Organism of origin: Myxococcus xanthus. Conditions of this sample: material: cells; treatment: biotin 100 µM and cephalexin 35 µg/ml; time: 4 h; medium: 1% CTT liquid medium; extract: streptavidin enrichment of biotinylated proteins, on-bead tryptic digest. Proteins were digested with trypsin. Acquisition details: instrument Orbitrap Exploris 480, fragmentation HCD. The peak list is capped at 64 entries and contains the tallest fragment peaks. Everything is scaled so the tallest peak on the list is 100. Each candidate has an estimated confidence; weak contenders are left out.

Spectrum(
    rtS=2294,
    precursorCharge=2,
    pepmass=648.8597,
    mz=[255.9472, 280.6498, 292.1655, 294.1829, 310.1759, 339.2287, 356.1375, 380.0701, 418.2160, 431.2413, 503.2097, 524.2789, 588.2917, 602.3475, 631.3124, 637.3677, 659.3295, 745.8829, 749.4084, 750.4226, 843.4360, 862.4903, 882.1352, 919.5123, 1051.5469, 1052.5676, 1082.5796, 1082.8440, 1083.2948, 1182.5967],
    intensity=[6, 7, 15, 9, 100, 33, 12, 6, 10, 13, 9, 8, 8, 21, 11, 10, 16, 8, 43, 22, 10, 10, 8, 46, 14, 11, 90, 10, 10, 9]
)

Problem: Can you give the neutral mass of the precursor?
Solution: 1295.705 Da; that is (m/z − 1.00728) times 2.

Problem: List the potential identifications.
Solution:
1) TIYGLFALGWR (confidence 0.99)

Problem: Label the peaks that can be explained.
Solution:
mz,ion
418.2160,y3
602.3475,y5
749.4084,y6
862.4903,y7
919.5123,y8
1082.5796,y9

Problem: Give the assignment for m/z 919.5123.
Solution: The signal at m/z 919.5123 is annotated y8: the last 8 residues (GLFALGWR), charge 1+.

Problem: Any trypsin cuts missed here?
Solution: None.

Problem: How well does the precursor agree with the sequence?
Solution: The expected m/z is 648.8586, making the error +1.7 ppm.

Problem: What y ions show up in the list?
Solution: y3, y5, y6, y7, y8 and y9.